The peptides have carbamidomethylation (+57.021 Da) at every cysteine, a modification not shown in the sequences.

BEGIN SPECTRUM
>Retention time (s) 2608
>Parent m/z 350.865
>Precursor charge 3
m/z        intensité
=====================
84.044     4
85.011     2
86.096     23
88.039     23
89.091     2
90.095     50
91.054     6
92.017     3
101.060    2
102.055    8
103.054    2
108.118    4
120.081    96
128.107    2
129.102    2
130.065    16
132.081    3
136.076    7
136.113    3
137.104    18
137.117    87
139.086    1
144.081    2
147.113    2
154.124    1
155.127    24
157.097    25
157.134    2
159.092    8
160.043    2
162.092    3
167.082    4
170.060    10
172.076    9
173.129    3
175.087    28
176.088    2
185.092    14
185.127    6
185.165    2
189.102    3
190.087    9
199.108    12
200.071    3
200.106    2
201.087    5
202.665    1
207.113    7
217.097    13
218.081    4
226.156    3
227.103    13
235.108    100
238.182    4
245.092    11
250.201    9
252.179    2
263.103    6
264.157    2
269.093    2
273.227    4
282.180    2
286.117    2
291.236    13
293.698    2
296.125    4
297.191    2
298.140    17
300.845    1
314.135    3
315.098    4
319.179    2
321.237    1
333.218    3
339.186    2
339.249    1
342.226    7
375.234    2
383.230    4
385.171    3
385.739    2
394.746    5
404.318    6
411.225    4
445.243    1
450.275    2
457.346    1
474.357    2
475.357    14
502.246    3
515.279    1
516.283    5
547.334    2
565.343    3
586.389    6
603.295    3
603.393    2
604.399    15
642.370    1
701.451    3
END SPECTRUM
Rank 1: DFSPEALK[Label:13C(6)15N(2)]K[Label:13C(6)15N(2)]
Est. probability: 99%
Theoretical neutral mass: 1049.5728 Da | Share of listed intensity explained: 67% | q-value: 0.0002 | Protein: Eukaryotic translation initiation factor 3 subunit H (EIF3H, O15372) | Order not fixed by the main ion series: D1-F2
Marked peaks:
235.108,a2
120.081,F immonium
137.117,y1-H2O
157.097,int. SP-CO
155.127,y1
88.039,a1
86.096,L/I immonium
298.140,int. PEA
604.399,y5
475.357,y4
185.092,int. SP
291.236,y2
227.103,int. PE
199.108,int. PE-CO
245.092,b2-H2O
250.201,int. LK[Label:13C(6)15N(2)]
102.055,E immonium
342.226,y6-H2O++
185.127,int. AL
404.318,y3
263.103,b2
586.389,y5-H2O
394.746,y7++
201.087,int. EA
273.227,y2-H2O
411.225,int. PEAL
84.044,E-H2O immonium
238.182,y4++
167.082,int. SP-H2O
296.125,int. SPE-H2O
314.135,int. SPE
701.451,y6
385.171,int. SPEA
293.698,y5-H2O++
547.334,int. PEALK[Label:13C(6)15N(2)]
157.134,int. AL-CO
385.739,y7-H2O++
457.346,y4-H2O
202.665,y3++
321.237,int. ALK[Label:13C(6)15N(2)]

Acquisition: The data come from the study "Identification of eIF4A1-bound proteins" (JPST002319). Sample organism: Homo sapiens. Sample details: strain: HEK293; material: cells; extract: streptavidin pulldown; silac mix: light naive cells vs heavy SBP-tagged eIF4A1-expressing cells. Enzyme: trypsin. Which instrument? Q Exactive.